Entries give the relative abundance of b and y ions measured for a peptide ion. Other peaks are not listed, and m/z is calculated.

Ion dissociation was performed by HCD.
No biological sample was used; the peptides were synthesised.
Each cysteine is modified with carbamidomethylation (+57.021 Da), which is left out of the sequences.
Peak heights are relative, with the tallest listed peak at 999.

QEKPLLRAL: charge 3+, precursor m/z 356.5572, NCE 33
132.1019=30 y(1);
203.1390=31 y(2);
236.6657=5 y(4)++;
258.1085=6 b(2);
341.7342=40 y(6)++;
359.2401=468 y(3);
405.7816=12 y(7)++;
468.7849=8 b(8)++;
472.3242=999 y(4);
483.2562=5 b(4);
585.4083=303 y(5);
682.4610=468 y(6);
810.5560=7 y(7)

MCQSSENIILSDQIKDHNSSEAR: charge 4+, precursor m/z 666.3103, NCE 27
175.1190=37 y(1);
188.1030=16 y(3)++;
246.1561=151 y(2);
292.0784=335 b(2);
375.1987=10 y(3);
400.6859=31 y(7)++;
420.1370=81 b(3);
428.8812=7 y(11)+++;
458.1994=13 y(8)++;
462.2307=21 y(4);
496.2342=50 y(13)+++;
507.1690=49 b(4);
522.2469=62 y(9)++;
533.9289=140 y(14)+++;
549.2627=58 y(5);
571.6236=108 y(15)+++;
578.7889=52 y(10)++;
594.2010=23 b(5);
609.3183=18 y(16)+++;
642.8182=94 y(11)++;
647.3326=19 y(17)+++;
663.3057=60 y(6);
667.3119=5 b(17)+++;
690.3468=13 y(18)+++;
700.3317=125 y(12)++;
719.3575=24 y(19)+++;
723.2437=51 b(6);
743.8477=623 y(13)++;
748.3681=61 y(20)+++;
791.0543=59 y(21)+++;
800.3897=999 y(14)++;
806.3618=4 b(21)+++;
837.2866=223 b(7);
844.3979=47 y(22)+++;
856.9318=529 y(15)++;
913.4738=64 y(16)++;
915.3915=62 y(8);
950.3706=144 b(8);
970.4952=52 y(17)++;
1000.4642=4 b(17)++;
1035.0165=16 y(18)++;
1043.4865=44 y(9);
1063.4547=24 b(9);
1078.5326=30 y(19)++;
1122.0486=39 y(20)++;
1156.5706=9 y(10)

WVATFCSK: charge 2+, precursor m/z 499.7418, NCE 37
147.1128=115 y(1);
234.1448=416 y(2);
286.1550=159 b(2);
357.1921=20 b(3);
394.1755=999 y(3);
541.2439=489 y(4);
605.3082=2 b(5);
642.2916=342 y(5);
713.3287=786 y(6);
812.3971=239 y(7)

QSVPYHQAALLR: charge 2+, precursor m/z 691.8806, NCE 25
175.1190=72 y(1);
216.0979=113 b(2);
288.2030=17 y(2);
315.1663=234 b(3);
404.7430=89 y(7)++;
472.3242=24 y(4);
486.2747=44 y(8)++;
534.8011=940 y(9)++;
543.3613=64 y(5);
584.3353=230 y(10)++;
627.8513=38 y(11)++;
671.4199=133 y(6);
712.3413=22 b(6);
808.4788=124 y(7);
971.5421=48 y(8);
1068.5948=999 y(9);
1167.6633=56 y(10)

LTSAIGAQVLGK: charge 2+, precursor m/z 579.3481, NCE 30
147.1128=100 y(1);
204.1343=165 y(2);
215.1390=328 b(2);
302.1711=41 b(3);
317.2183=163 y(3);
373.2082=216 b(4);
393.2476=56 y(8)++;
416.2867=102 y(4);
486.2922=60 b(5);
522.8060=17 y(11)++;
544.3453=65 y(5);
615.3824=91 y(6);
672.4039=999 y(7);
785.4880=682 y(8);
841.4778=19 b(9);
856.5251=185 y(9);
943.5571=569 y(10);
1044.6047=127 y(11)

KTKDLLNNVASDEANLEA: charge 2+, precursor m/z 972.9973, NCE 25
219.0975=37 y(2);
230.1499=34 b(2);
332.1816=59 y(3);
358.2449=36 b(3);
446.2245=49 y(4);
473.2718=51 b(4);
517.2617=27 y(5);
586.3559=67 b(5);
646.3043=44 y(6);
699.4399=135 b(6);
714.8701=42 b(13)++;
750.3887=111 b(14)++;
807.4101=529 b(15)++;
813.4828=70 b(7);
848.3632=32 y(8);
863.9521=892 b(16)++;
927.5258=69 b(8);
928.4734=999 b(17)++;
1026.5942=260 b(9);
1097.6313=157 b(10);
1184.6633=60 b(11);
1299.6903=79 b(12);
1428.7329=34 b(13);
1499.7700=29 b(14)

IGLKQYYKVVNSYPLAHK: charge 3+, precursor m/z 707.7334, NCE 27
147.1128=484 y(1);
171.1128=153 b(2);
284.1717=353 y(2);
355.2088=109 y(3);
412.2918=98 b(4);
497.7896=373 b(8)++;
514.7798=152 y(9)++;
540.3504=202 b(5);
547.3239=951 b(9)++;
564.3140=105 y(10)++;
565.3456=902 y(5);
596.8581=650 b(10)++;
653.8795=151 b(11)++;
697.3956=93 b(12)++;
703.4138=234 b(6);
709.8932=152 y(12)++;
728.4090=228 y(6);
778.9272=263 b(13)++;
791.4248=216 y(13)++;
815.4410=462 y(7);
855.4541=733 y(14)++;
866.4771=529 b(7);
919.5016=604 y(15)++;
919.5142=604 b(16)++;
929.4839=999 y(8);
988.0436=196 b(17)++;
994.5720=196 b(8);
1004.5544=112 y(17)++;
1028.5524=719 y(9);
1093.6405=117 b(9);
1127.6207=240 y(10)

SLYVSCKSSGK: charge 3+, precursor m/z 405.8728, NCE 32
147.1128=197 y(1);
201.1234=197 b(2);
204.1343=72 y(2);
291.1663=53 y(3);
333.6656=46 y(6)++;
364.1867=22 b(3);
377.1816=334 y(7)++;
378.1983=281 y(4);
426.7158=204 y(8)++;
506.2933=181 y(5);
508.2475=145 y(9)++;
564.7896=7 y(10)++;
666.3239=175 y(6);
753.3560=999 y(7);
852.4244=152 y(8)

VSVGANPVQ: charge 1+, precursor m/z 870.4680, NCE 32
147.0764=73 y(1);
187.1077=146 b(2);
246.1448=81 y(2);
286.1761=25 b(3);
343.1976=999 y(3);
414.2347=124 b(5);
457.2405=178 y(4);
528.2776=385 y(5);
625.3304=128 b(7);
684.3675=34 y(7);
724.3988=74 b(8)

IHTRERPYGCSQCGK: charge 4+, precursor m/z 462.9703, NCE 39
147.1128=762 y(1);
204.1343=999 y(2);
251.1503=620 b(2);
364.1649=987 y(3);
397.2250=69 b(6)++;
492.2235=56 y(4);
527.2831=85 b(8)++;
533.5769=58 y(13)+++;
549.2489=60 b(13)+++;
555.7938=293 b(9)++;
568.2561=200 b(14)+++;
579.2555=903 y(5);
579.2632=903 y(14)+++;
635.8091=224 b(10)++;
679.3251=190 b(11)++;
739.2862=65 y(6);
743.3544=127 b(12)++;
1056.4237=67 y(9)

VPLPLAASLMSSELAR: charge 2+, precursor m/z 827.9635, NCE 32
175.1190=68 y(1);
197.1284=526 b(2);
246.1561=20 y(2);
310.2125=146 b(3);
359.2401=45 y(3);
407.2653=47 b(4);
488.2827=12 y(4);
520.3494=25 b(5);
575.3148=79 y(5);
591.3865=29 b(6);
662.3468=184 y(6);
673.3608=404 y(13)++;
729.9029=64 y(14)++;
778.4293=30 y(15)++;
793.3873=241 y(7);
906.4713=163 y(8);
993.5034=380 y(9);
1064.5405=473 y(10);
1135.5776=487 y(11);
1248.6616=190 y(12);
1345.7144=999 y(13);
1458.7985=206 y(14);
1555.8512=19 y(15)

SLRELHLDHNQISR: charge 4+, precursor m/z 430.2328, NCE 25
175.1190=75 y(1);
188.1212=13 y(3)++;
201.1234=21 b(2);
243.6372=27 b(4)++;
252.1505=41 y(4)++;
262.1510=596 y(2);
300.1792=12 b(5)++;
309.1719=183 y(5)++;
357.2245=46 b(3);
367.8648=155 b(9)+++;
368.7086=349 b(6)++;
373.8600=209 y(9)+++;
375.2350=833 y(3);
377.7014=141 y(6)++;
405.8792=579 b(10)+++;
411.5547=999 y(10)+++;
425.2507=51 b(7)++;
435.2148=181 y(7)++;
448.5653=699 b(11)+++;
482.7642=219 b(8)++;
486.2600=442 b(12)+++;
486.2671=442 b(4);
491.7569=464 y(8)++;
503.2936=264 y(4);
506.6026=80 y(12)+++;
515.2707=6 b(13)+++;
544.2972=24 y(13)+++;
551.2936=458 b(9)++;
560.2863=125 y(9)++;
599.3511=133 b(5);
608.3151=199 b(10)++;
616.8284=19 y(10)++;
617.3365=95 y(5);
672.3444=111 b(11)++;
736.4100=29 b(6);
754.3954=9 y(6);
849.4941=21 b(7);
869.4224=10 y(7);
964.5211=74 b(8);
982.5065=5 y(8)

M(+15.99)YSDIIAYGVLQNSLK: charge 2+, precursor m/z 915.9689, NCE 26
260.1969=30 y(2);
311.1060=249 b(2);
398.1380=103 b(3);
461.2718=82 y(4);
513.1650=369 b(4);
589.3304=120 y(5);
626.2490=464 b(5);
702.4145=184 y(6);
739.3331=143 b(6);
801.4828=38 y(7);
810.3702=175 b(7);
858.5043=635 y(8);
973.4335=72 b(8);
1021.5677=558 y(9);
1092.6047=999 y(10);
1129.5234=25 b(10);
1205.6888=704 y(11);
1318.7729=95 y(12);
1433.7998=95 y(13);
1520.8319=117 y(14)

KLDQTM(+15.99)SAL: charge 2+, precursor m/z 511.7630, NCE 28
132.1019=994 y(1);
203.1390=241 y(2);
290.1711=133 y(3);
367.1811=274 b(6)++;
410.6971=401 b(7)++;
437.2065=418 y(4);
446.2157=144 b(8)++;
586.3195=175 b(5);
733.3549=339 b(6);
820.3869=713 b(7);
891.4241=999 b(8)